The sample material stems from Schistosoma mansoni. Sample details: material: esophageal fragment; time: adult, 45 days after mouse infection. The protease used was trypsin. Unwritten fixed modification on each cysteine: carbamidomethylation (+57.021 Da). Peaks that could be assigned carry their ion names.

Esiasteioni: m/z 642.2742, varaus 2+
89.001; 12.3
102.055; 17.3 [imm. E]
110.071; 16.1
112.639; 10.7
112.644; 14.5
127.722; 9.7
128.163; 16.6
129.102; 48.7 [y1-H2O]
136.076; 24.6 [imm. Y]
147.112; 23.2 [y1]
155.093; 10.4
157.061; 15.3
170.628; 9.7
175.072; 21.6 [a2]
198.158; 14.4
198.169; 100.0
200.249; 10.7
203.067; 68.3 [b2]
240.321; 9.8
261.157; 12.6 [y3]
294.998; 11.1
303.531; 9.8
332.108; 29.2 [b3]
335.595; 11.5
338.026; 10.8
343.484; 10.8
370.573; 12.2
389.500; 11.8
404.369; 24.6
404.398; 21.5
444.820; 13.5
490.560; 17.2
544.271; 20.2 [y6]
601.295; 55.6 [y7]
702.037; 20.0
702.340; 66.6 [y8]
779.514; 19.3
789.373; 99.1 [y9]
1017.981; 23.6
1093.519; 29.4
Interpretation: SDEYSTGPGEGGK - secure, 99%
Modified residues: none
Calculated mass: 1282.5313 Da
Mass error: +2.0 ppm
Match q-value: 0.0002
Protein match: Polypeptide N-acetylgalactosaminyltransferase (A0A3Q0KBU6)
Organism: Schistosoma mansoni
Observed mass: 1282.534 Da